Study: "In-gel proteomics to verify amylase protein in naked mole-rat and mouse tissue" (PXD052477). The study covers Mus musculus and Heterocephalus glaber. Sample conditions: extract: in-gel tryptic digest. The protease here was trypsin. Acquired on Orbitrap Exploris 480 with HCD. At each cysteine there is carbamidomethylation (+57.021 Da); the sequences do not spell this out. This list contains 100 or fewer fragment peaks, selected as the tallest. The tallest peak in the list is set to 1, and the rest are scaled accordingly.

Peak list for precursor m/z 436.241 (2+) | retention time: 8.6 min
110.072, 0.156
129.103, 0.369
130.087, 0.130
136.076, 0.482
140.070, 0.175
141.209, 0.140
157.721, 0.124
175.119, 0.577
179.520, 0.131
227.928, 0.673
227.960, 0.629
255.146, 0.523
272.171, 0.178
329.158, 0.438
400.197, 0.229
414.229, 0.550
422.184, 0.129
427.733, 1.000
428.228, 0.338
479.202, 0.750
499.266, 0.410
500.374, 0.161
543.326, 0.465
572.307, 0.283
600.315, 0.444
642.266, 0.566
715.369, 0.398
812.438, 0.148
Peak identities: y1 175.119, y2 272.171, y5 543.326, y7 715.369, b3 329.158, b4 400.197, b5 499.266, b6 600.315, y2-17 255.146, parent-17(2+) 427.733
Potential peptides: {"RGDAVTPR": 0.99}
Elemental formula: C35H62N14O12
Theoretical neutral mass: 870.4672 Da
Matched intensity: 44%
Bond coverage: 6 of 7
Precursor neutral mass: 870.467 Da
Residues whose order the peaks leave open: G2-D3